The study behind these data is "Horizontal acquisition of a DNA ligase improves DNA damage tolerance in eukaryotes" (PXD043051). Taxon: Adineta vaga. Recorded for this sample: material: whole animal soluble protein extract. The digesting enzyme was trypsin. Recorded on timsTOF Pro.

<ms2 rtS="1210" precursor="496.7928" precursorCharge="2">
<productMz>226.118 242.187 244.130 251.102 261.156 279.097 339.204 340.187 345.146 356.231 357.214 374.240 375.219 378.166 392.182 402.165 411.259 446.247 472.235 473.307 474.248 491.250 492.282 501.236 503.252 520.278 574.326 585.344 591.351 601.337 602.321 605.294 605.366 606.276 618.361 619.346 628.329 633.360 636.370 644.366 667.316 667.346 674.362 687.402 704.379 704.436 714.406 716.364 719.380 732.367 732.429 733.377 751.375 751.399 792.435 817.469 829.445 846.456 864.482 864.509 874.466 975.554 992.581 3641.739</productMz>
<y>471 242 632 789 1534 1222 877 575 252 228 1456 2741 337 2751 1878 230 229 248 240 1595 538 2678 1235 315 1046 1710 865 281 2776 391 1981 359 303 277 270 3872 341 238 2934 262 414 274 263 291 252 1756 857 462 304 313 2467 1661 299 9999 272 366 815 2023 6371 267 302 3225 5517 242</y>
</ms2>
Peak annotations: 242.187 (b2); 244.130 (y2-NH3); 251.102 (internal DY-CO); 261.156 (y2); 279.097 (internal DY); 339.204 (b3-H2O); 340.187 (b3-NH3); 356.231 (y3-H2O); 357.214 (b3); 374.240 (y3); 378.166 (internal DYV); 392.182 (internal IDY); 473.307 (y4); 491.250 (internal IDYV); 492.282 (a4); 503.252 (b4-NH3); 520.278 (b4); 591.351 (a5); 601.337 (b5-H2O); 602.321 (b5-NH3); 619.346 (b5); 636.370 (y5); 704.436 (a6); 732.429 (b6); 751.399 (y6); 829.445 (b7-NH3); 864.482 (y7); 992.581 (p)
ID: KIDYVLNK, probability 0.99
Mods: none | Matched intensity: 77% | Backbone bonds with an ion: 6 of 7 | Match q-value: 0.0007 | Order not shown by the fragments: N7-K8